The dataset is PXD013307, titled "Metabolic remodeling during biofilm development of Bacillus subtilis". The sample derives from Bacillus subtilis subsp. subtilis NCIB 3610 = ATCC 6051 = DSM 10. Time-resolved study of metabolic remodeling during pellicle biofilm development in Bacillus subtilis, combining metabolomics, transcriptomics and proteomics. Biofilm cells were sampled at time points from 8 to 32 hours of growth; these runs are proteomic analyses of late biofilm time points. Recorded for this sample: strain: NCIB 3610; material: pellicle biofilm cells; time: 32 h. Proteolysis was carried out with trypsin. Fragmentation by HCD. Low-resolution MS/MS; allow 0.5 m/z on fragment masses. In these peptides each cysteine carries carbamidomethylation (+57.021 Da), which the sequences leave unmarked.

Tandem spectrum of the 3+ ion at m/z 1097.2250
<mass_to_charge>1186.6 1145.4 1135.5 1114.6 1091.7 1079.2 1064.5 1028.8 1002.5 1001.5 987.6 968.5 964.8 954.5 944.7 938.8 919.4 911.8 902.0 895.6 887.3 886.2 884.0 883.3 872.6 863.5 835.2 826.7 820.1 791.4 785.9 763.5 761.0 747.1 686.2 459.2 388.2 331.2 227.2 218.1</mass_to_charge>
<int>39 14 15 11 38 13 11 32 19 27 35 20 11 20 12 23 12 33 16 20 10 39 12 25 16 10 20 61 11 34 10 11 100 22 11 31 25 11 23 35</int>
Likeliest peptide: IVADRDTDDILGVHMIGPHVTDMISEAGLAK - very high, 99%
PTMs: none | Mass error: +1.5 ppm | Share of listed intensity explained: 58% | Backbone bonds with an ion: 15 of 30 | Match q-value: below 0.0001 | Order taken from the database: I1-D4, R5-D9, L11-H14, P18-H19, T21-D22, M23-I24, S25-E26, A30-K31
Peak assignments: 218.1 (y2) | 331.2 (y3) | 388.2 (y4) | 459.2 (y5) | 686.2 (b19 3+ or y13 2+) | 761.0 (b14 2+) | 763.5 (y15 2+) | 791.4 (b22 3+) | 820.1 (y16 2+) | 826.7 (b15 2+) | 872.6 (b24 3+) | 883.3 (b16 2+) | 911.8 (b17 2+) | 919.4 (y9) | 964.8 (y27 3+) | 1001.5 (b9) | 1002.5 (b9 isotope) | 1028.8 (b19 2+) | 1114.6 (b10) | 1135.5 (y11) | 1145.4 (y22 2+)